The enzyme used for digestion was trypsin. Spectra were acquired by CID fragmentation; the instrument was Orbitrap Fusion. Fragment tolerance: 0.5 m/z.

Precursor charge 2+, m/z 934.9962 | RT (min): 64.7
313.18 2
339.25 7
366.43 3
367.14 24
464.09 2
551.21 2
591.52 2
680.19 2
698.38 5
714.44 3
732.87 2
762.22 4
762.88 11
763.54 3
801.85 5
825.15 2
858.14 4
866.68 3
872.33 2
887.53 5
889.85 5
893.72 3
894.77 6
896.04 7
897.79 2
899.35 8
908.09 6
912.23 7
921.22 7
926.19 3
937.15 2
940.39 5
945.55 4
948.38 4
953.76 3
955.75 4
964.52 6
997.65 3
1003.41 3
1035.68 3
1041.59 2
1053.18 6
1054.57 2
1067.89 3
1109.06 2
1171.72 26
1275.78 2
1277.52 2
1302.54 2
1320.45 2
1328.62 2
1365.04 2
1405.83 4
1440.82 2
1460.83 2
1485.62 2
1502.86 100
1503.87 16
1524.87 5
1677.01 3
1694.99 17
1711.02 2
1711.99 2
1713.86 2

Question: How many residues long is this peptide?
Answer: 14 residues.

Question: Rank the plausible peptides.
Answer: [TMT6plex]-HPSFPTTQQLNVDR (99%)

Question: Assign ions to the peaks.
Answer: 1502.86 = y13 | 1171.72 = y10 | 367.14 = b1 | 1694.99 = b13 | 1503.87 = y13 isotope | 339.25 = a1 | 698.38 = b4 | 1405.83 = y12 | 926.19 = precursor-H2O++ | 1677.01 = b13-H2O | 997.65 = b7

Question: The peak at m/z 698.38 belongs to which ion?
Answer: The annotation at m/z 698.38 is b4, which stands for the first 4 residues (HPSF), charge 1+.

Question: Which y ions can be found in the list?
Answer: y10, y12 and y13.

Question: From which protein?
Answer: Nidogen-2 (NID2, Q14112), residues 715 to 728.